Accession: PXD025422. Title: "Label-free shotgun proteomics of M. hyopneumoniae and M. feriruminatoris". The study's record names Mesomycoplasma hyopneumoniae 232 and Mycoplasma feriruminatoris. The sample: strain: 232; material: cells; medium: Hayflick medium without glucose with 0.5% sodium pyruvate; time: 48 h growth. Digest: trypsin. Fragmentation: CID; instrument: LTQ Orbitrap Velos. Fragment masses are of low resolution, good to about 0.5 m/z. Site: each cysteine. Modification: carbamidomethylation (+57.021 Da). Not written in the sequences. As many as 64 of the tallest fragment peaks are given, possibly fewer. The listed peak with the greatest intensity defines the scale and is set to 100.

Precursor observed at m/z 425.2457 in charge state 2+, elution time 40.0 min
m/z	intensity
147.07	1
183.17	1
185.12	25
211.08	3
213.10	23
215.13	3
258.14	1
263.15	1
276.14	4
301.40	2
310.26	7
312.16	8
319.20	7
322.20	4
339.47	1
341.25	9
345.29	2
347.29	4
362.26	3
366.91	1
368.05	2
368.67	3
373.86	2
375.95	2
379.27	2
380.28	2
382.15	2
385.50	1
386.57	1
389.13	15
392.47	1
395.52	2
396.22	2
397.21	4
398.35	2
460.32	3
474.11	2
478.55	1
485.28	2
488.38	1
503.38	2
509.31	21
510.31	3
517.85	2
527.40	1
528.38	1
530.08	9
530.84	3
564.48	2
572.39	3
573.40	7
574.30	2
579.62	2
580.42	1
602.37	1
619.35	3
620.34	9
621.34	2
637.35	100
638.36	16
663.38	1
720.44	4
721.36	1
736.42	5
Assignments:
| m/z | ion |
|---|---|
| 637.35 | y5 |
| 185.12 | a2 |
| 213.10 | b2 |
| 509.31 | y4 |
| 638.36 | y5+i |
| 620.34 | y5-NH3 |
| 341.25 | b3 |
| 319.20 | y5^2 |
| 736.42 | y6 |
| 619.35 | y5-H2O |
| 510.31 | y4+i |
| 362.26 | y3 |
| 460.32 | a4 |
| 621.34 | y5-NH3+i |
Plausible peptides:
* LVQFNTK, 0.98
Modifications: none
Elemental formula: C39H64N10O11
Calculated monoisotopic mass: 848.4756 Da
Precursor mass error: +1.5 ppm
Backbone bonds with an ion: 4 of 6
Species: Mesomycoplasma hyopneumoniae
Neutral mass: 848.477 Da
Residues the ladder does not order: N5-K7